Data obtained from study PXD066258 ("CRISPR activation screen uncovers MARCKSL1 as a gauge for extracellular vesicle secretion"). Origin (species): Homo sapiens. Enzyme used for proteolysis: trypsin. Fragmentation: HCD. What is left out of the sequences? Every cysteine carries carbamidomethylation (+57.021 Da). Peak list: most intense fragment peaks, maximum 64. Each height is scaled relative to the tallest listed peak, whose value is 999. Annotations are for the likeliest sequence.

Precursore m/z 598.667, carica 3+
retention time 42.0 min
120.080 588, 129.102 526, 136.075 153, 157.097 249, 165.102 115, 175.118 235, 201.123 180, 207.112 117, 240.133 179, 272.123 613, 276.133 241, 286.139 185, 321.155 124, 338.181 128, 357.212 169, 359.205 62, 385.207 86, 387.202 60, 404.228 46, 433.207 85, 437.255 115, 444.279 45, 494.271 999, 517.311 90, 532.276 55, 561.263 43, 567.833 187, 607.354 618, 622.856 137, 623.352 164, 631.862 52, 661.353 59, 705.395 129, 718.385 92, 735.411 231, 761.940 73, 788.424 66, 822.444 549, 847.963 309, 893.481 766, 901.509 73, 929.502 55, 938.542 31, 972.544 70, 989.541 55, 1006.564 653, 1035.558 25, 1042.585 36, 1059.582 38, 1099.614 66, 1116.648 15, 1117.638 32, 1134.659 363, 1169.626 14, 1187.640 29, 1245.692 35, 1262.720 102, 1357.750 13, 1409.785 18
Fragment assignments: 120.080 F immonium | 129.102 a2 | 136.075 Y immonium | 157.097 b2 | 175.118 y1 | 272.123 b3 | 276.133 int. FQ | 286.139 int. GDL | 321.155 y2-NH3 | 338.181 y2 | 357.212 a4 | 385.207 b4 | 404.228 int. FQK | 433.207 int. GDLF | 494.271 y4 | 517.311 int. LFQK | 532.276 b5 | 567.833 y10++ | 607.354 y5 | 622.856 y11-H2O++ | 623.352 y11-NH3++ | 631.862 y11++ | 705.395 y12++ | 718.385 y6-NH3 | 735.411 y6 | 761.940 y13++ | 788.424 b7 | 822.444 y7 | 847.963 y15++ | 893.481 y8 | 901.509 b8 | 972.544 b9 | 989.541 y9-NH3 | 1006.564 y9 | 1059.582 b10 | 1116.648 y10-H2O | 1117.638 y10-NH3 | 1134.659 y10 | 1169.626 b11-H2O | 1187.640 b11 | 1245.692 y11-NH3 | 1262.720 y11 | 1357.750 b13 | 1409.785 y12
Possible peptides:
  VGDLFQKLASQLGVYR [0.99]
Bond coverage: 15 of 15
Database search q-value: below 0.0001
Protein match: Breakpoint cluster region protein (BCR, P11274)
Protein positions: 577-592